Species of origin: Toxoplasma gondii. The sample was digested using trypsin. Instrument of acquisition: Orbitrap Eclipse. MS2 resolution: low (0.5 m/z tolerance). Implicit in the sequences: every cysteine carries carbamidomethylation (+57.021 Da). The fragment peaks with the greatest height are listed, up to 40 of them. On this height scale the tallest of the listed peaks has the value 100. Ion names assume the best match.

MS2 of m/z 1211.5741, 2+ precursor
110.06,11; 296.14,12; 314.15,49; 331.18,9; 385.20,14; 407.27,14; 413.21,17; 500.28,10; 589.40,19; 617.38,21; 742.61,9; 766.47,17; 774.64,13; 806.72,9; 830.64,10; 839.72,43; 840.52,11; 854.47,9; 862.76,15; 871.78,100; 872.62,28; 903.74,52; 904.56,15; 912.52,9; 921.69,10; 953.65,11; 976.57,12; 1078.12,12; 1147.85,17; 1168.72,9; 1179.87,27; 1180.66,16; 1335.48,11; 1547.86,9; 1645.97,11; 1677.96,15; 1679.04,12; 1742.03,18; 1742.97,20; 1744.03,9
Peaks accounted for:
mz,ion
407.27,y3
806.72,y14 2+
903.74,y16 2+
617.38,b6
385.20,b4-H2O
500.28,b5-H2O
589.40,a6
110.06,Imm-H
Call: GFPTDVPPHTYAVAQTAM(ox)DM(ox)LK
Probability: 60%
Observed mass: 2421.134 Da